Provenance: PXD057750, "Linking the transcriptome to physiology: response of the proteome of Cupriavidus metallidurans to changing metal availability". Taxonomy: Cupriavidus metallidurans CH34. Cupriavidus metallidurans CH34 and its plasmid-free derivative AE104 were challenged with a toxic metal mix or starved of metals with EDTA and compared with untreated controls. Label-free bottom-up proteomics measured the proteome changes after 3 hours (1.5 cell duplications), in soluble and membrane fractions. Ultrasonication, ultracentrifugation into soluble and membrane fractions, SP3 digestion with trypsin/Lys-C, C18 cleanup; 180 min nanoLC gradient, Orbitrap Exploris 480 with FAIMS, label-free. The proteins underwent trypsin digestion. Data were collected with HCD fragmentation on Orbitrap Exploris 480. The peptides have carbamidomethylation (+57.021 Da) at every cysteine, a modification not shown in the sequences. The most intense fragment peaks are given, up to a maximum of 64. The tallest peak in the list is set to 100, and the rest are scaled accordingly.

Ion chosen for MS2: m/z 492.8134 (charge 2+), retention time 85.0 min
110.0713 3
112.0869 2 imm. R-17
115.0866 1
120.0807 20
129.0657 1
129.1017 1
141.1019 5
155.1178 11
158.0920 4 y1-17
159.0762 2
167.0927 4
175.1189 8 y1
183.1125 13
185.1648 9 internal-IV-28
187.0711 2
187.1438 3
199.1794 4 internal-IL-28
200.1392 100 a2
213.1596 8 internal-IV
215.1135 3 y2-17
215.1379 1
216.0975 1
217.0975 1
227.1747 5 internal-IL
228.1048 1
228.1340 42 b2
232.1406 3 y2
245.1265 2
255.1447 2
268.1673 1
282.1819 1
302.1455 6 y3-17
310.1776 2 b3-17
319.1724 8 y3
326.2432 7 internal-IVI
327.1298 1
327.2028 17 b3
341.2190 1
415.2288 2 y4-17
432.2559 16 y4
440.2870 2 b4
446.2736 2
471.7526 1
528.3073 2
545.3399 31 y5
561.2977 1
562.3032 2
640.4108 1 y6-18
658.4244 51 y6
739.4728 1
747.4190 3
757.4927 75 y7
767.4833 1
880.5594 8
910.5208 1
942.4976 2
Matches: {"NIVILISGR": "99%"}
Monoisotopic mass: 983.6128 Da
Precursor mass error: -0.5 ppm
Share of listed intensity explained: 80%
Bond coverage: 7 of 8
Observed mass: 983.612 Da